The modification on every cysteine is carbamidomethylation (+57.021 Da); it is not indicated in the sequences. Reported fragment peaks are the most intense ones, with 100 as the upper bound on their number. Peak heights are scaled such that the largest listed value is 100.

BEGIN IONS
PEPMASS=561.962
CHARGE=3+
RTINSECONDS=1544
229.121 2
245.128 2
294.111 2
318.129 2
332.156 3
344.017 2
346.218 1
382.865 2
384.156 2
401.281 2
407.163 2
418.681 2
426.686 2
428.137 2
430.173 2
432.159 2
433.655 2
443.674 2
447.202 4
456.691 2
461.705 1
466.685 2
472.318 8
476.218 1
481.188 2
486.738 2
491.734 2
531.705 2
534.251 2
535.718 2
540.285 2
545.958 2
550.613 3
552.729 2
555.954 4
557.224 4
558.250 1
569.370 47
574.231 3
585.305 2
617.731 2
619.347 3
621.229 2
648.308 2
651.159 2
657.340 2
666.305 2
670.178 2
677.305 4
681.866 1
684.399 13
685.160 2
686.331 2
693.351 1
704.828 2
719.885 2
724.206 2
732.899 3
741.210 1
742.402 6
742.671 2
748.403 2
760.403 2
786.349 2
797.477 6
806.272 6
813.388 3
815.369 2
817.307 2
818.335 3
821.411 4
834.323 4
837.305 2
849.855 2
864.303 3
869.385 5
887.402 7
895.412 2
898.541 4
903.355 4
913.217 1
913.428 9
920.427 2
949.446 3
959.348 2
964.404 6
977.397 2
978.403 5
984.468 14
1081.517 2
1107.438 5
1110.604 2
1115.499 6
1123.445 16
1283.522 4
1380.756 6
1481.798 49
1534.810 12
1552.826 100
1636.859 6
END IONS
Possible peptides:
1. MATNRPDTLDPALLR, 99%
Mods: none | Formula: C71H122N22O23S | Theoretical neutral mass: 1682.8774 Da | Bonds covered: 10 of 14 | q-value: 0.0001 | Protein: AAA+ ATPase domain-containing protein (PDIGIT_LOCUS14798, A0A9W4XRI9) | Stretches of unproven order: N4-R5, P6-D7, L13-R15
Peak labels: y3 +LLR 401.28 | y4 +A 472.32 | y5 +P 569.37 | y6 +D 684.40 | y7 +L 797.48 | y8 +T 898.54 | y10 +PD 1110.60 | y12 +NR 1380.76 | y13 +T 1481.80 | y14 +A 1552.83 | b7 786.35 | b8 +T 887.40 | b10 +LD 1115.50 | b10²⁺ 558.25 | y12-H2O²⁺ 681.87 | y13-NH3²⁺ 732.90 | y14-H2O 1534.81 | b8-H2O 869.39 | b9-H2O²⁺ 491.73 | prec-H2O³⁺ 555.95

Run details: Organism(s): Periconia digitata. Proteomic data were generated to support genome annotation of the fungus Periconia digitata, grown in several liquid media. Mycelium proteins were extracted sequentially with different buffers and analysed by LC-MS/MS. The sample: strain: Y3 (CNCM I-4278); material: mycelium. Digested with trypsin. Instrument for these spectra: timsTOF Pro.